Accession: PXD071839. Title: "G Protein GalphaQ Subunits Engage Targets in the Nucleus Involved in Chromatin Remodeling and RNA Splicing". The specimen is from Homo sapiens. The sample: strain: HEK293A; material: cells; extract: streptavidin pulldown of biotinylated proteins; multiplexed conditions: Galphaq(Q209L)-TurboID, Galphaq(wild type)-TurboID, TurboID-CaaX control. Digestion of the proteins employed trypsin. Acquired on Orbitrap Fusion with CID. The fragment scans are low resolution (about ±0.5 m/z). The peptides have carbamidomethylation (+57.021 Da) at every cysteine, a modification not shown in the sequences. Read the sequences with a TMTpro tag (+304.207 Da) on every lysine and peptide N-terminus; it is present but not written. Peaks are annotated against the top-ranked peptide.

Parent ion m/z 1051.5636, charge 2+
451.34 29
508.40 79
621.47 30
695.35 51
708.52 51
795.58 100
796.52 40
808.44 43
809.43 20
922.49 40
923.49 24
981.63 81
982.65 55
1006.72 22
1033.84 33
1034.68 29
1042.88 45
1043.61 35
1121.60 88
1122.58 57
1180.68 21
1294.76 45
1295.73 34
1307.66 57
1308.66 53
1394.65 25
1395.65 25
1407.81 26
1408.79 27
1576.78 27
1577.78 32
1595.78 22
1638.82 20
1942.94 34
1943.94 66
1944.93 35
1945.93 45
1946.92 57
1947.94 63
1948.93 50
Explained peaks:
451.34 → y1
508.40 → y2
621.47 → y3
695.35 → b3
708.52 → y4
795.58 → y5
796.52 → y5 iso1
808.44 → b4
809.43 → b4 iso1
922.49 → b5
923.49 → b5 iso1
981.63 → y6
982.65 → y6 iso1
1042.88 → parent-18(2+)
1121.60 → b7
1122.58 → b7 iso1
1180.68 → y8
1294.76 → y9
1295.73 → y9 iso1
1307.66 → b8
1308.66 → b8 iso1
1394.65 → b9
1395.65 → b9 iso1
1407.81 → y10
1408.79 → y10 iso1
1576.78 → b11-18
1577.78 → b11-17
Candidate sequences:
1) CTELNQAWSSLGK [very strong]
Modified residues: only the fixed ones
Elemental formula: C79[13C]14H150N20[15N]4O28S
Monoisotopic mass: 2101.1123 Da
Mass error: +0.2 ppm
Matched intensity: 70%
Protein: Spectrin alpha chain, non-erythrocytic 1 (SPTAN1, Q13813)
Protein positions: 1314-1326
Taxon: Homo sapiens
Measured neutral mass: 2101.113 Da
Order not shown by the fragments: C1-E3, Q6-A7